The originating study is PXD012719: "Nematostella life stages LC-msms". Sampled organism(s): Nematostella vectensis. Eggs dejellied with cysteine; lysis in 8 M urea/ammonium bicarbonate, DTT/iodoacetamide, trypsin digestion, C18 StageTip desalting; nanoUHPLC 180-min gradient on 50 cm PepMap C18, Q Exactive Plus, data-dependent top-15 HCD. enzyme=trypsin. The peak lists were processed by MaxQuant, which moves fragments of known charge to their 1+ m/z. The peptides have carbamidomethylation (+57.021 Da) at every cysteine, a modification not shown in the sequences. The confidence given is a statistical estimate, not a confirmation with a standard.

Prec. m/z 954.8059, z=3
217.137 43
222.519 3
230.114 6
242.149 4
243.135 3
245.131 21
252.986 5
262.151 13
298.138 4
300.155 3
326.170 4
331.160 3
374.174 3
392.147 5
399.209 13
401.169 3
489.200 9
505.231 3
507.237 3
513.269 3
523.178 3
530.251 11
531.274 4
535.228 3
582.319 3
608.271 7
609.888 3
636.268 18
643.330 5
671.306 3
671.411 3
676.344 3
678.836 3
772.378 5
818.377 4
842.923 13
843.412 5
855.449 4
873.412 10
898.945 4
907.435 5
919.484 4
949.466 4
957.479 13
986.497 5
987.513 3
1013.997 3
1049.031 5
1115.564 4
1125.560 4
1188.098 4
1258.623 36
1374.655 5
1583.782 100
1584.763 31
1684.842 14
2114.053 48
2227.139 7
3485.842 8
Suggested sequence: MIEDFISLTQTPLDGSQLTEIMHSR
Assignment confidence: 99%
Mods: none | Elemental formula: C123H200N32O42S2 | Intensity explained: 77% | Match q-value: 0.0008 | Protein: Clu domain-containing protein (NEMVEDRAFT_v1g60050, A7RFD0) | Location: 690-714 | Order taken from the database: M1-I2, S7-L8, T9-Q10, P12-D14, G15-Q17, S24-R25
Assignments:
| m/z | ion |
|---|---|
| 262.15 | y(2) |
| 399.21 | y(3) |
| 530.25 | y(4) |
| 643.33 | y(5) |
| 772.38 | y(6) |
| 873.41 | y(7) |
| 986.50 | y(8) |
| 1258.62 | y(11) |
| 1583.78 | y(14) |
| 1684.84 | y(15) |
| 842.92 | y(15)^2 |
| 957.48 | y(17)^2 |
| 2114.05 | y(19) |
| 2227.14 | y(20) |
| 245.13 | b(2) |
| 374.17 | b(3) |
| 489.20 | b(4) |
| 636.27 | b(5) |
| 949.47 | b(8) |
| 1049.03 | y(19)-NH3^2 |
| 818.38 | b(7)-H2O |
| 217.14 | a(2) |
| 608.27 | a(5) |
| 230.11 | internal TQ |
| 242.15 | internal QL |
| 243.14 | internal IE |
| 326.17 | internal PLD |
| 331.16 | internal TQT |
| 392.15 | internal EDF |
| 505.23 | internal IEDF |